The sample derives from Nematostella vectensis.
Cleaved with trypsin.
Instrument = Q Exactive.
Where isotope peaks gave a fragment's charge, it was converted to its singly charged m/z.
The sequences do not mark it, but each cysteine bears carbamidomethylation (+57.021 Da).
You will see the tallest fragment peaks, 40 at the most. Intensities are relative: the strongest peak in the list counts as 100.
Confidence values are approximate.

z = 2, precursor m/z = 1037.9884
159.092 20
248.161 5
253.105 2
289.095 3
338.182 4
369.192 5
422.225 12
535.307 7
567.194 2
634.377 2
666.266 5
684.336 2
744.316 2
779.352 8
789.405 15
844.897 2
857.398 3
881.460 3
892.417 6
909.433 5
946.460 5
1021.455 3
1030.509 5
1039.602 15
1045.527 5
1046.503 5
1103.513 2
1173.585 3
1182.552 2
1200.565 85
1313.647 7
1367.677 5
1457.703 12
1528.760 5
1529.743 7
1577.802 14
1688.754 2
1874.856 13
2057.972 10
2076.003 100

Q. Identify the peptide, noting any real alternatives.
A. VTWCAGSLPGHCDVISSTK
Est. probability: 0.99

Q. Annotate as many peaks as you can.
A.
159.092,immonium W
248.161,y2
289.095,int CAG
369.192,b3-H2O
422.225,y4
535.307,y5
567.194,int PGHCD
634.377,y6
666.266,int PGHCDV
744.316,b7-H2O
844.897,y16++
857.398,b8-H2O
892.417,y8-NH3
909.433,y8
1046.503,y9
1103.513,y10
1182.552,y11-H2O
1200.565,y11
1313.647,y12
1457.703,y14
1528.760,y15
1688.754,y16
1874.856,y17

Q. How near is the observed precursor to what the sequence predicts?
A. Referenced to the computed m/z of 1037.9879, the error is +0.5 ppm.

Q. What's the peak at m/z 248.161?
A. m/z: 248.161 | Ion: y2 | Description: the last 2 residues (TK), charge 1+

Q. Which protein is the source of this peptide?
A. Fibronectin type-III domain-containing protein (NEMVEDRAFT_v1g242265, A7S1W3), residues 4885 to 4903.

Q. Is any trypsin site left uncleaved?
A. It has none.